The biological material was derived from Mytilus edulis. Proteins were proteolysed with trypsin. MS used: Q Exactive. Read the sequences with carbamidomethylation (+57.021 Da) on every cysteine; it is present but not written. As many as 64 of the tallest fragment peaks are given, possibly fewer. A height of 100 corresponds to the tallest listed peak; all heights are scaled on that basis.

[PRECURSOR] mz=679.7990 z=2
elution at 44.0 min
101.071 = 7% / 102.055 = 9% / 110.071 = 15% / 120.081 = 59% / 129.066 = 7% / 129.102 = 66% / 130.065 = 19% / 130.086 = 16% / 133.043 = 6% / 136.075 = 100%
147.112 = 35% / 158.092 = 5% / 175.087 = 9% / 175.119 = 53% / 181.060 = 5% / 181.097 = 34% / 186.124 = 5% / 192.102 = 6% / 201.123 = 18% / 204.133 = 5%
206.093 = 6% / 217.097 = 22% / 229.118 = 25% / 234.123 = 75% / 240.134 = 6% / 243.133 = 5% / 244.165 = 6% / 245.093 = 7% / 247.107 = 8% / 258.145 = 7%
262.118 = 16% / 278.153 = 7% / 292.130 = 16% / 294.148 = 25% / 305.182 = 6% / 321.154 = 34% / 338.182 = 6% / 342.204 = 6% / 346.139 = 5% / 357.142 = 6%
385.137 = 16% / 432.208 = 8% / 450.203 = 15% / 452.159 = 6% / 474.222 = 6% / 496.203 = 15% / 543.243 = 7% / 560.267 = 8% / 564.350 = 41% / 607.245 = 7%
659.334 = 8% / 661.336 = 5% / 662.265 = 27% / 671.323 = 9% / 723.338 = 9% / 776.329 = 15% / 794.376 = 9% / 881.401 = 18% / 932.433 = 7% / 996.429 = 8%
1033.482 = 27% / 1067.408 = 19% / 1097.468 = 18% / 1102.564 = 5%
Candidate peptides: {"NFTDSAVQSDM(ox)K": 0.99}
Theoretical neutral mass: 1357.5820 Da
Intensity explained: 43%
Bonds covered: 8 of 11
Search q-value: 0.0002
Observed mass: 1357.583 Da
Order not shown by the fragments: N1-F2, V7-Q8, S9-D10
Explained peaks: 234.123 = a2; 129.102 = y1-H2O; 120.081 = imm(F); 147.112 = y1; 1033.482 = y10-CH4SO; 294.148 = y2; 881.401 = y8; 1097.468 = y10; 130.086 = y1-NH3; 262.118 = b2; 496.203 = y4; 723.338 = y6; 794.376 = y7; 560.267 = y5-CH4SO; 659.334 = y6-CH4SO; 432.208 = y4-CH4SO; 996.429 = y9; 245.093 = b2-NH3; 607.245 = y5-NH3; 932.433 = y9-CH4SO; 258.145 = SAV internal; 101.071 = imm(Q); 240.134 = SAV-H2O internal; 346.139 = b3-NH3